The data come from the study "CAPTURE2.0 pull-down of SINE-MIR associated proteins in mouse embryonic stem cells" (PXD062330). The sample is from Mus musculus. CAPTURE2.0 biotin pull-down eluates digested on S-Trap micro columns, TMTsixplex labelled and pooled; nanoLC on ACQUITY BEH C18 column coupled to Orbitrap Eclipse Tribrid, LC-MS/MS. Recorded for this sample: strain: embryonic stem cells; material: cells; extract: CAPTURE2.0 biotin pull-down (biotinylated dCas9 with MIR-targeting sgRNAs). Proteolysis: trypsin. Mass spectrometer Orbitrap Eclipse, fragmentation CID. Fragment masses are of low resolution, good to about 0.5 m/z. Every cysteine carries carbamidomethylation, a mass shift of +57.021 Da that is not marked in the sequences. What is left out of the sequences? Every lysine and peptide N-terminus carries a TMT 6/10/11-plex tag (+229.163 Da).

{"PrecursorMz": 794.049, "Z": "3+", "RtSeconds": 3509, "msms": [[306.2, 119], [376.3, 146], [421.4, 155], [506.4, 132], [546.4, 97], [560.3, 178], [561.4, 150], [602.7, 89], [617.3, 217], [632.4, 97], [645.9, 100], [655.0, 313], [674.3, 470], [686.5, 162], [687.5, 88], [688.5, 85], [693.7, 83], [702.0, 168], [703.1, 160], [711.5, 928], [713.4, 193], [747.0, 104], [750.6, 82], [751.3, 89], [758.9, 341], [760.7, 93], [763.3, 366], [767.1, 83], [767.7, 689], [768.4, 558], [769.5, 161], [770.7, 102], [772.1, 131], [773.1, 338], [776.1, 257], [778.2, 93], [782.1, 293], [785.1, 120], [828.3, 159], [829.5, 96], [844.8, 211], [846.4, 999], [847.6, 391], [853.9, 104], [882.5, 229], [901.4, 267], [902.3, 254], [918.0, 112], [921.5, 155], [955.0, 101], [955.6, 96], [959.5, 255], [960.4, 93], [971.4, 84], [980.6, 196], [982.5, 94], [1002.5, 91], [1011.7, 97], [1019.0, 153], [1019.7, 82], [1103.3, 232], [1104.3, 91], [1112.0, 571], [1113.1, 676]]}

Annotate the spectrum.
306.2 [y2 +MR] | 617.3 [y5 +PVD] | 674.3 [y6 +G] | 846.4 [y8 +GD] | 959.5 [y9 +L] | 702.0 [y14++] | 632.4 [b4] | 763.3 [b5 +M] | 921.5 [b7 +GT] | 655.0 [b12++] | 711.5 [b13++ +L] | 767.7 [b14++ +L] | 853.9 [b16++ +GD] | 882.5 [b17++ +G] | 980.6 [b19++ +PV] | 758.9 [b14-H2O++] | 847.6 [y8 iso1]

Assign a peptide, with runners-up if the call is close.
TTEAMGTGSGEGLLGDGPVDMR - 99%

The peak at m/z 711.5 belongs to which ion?
m/z 711.5 is labelled b13++, which refers to the first 13 residues (TTEAMGTGSGEGL), charge 2+.

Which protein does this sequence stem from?
Transcriptional repressor p66 alpha (Gatad2a, Q8CHY6), residues 61 to 82.

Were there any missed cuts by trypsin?
No missed sites.